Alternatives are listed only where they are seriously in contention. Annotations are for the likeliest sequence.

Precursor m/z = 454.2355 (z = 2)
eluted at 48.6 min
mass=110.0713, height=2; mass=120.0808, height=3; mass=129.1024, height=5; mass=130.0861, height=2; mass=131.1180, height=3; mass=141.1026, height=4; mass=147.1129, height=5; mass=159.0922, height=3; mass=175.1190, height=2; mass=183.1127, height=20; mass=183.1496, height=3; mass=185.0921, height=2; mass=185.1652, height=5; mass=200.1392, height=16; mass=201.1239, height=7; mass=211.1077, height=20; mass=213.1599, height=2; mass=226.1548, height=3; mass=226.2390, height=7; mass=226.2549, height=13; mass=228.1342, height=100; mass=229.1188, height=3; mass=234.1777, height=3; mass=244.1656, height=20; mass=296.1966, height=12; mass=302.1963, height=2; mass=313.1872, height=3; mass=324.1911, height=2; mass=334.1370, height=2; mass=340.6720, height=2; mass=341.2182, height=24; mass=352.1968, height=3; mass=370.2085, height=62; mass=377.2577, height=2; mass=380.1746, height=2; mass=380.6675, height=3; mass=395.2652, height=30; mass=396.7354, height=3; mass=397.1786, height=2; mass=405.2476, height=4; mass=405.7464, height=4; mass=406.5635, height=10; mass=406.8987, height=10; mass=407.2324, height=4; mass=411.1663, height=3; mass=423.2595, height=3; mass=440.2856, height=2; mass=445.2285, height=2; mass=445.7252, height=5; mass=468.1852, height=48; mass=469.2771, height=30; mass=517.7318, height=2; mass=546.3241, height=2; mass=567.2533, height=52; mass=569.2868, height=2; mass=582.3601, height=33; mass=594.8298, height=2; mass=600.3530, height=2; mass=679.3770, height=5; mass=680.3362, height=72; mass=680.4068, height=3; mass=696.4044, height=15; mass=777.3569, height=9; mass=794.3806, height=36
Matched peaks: 147.11 y(1) +K; 244.17 y(2) +P; 411.17 y(3) +S(+79.97); 468.19 y(4) +G; 567.25 y(5) +V; 680.34 y(6) +L; 340.67 y(6)²⁺; 794.38 y(7) +N; 228.13 b(2) +LN; 341.22 b(3) +L; 440.29 b(4) +V; 129.10 y(1)-H2O; 130.09 y(1)-NH3; 226.15 y(2)-H2O; 313.19 y(3)-H3PO4; 370.21 y(4)-H3PO4; 469.28 y(5)-H3PO4; 582.36 y(6)-H3PO4; 696.40 y(7)-H3PO4; 777.36 y(7)-NH3; 211.11 b(2)-NH3; 324.19 b(3)-NH3; 423.26 b(4)-NH3; 200.14 a(2); 405.25 precursor-H3PO4²⁺; 445.23 precursor-H2O²⁺; 445.73 precursor-NH3²⁺; 185.17 internal-LV-CO; 213.16 internal-LV; 405.75 precursor-H3PO4²⁺ iso1
Plausible peptides:
1) LNLVGS(+79.97)PK [99%]
PTMs: phosphorylation on S6
Calculated monoisotopic mass: 906.4576 Da
Precursor error: -1.3 ppm
Explained intensity: 77%
Backbone bonds with an ion: 7 of 7
Observed mass: 906.456 Da

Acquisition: Organism(s): Arabidopsis thaliana. Sample conditions: strain: Col-0; genotype: wild type; material: root; treatment: abscisic acid (ABA); dose: 50 µM; time: 0 min; extract: phosphopeptide enrichment (HAMMOC). The peptides result from digestion with trypsin. Instrument and fragmentation method: Q Exactive, HCD.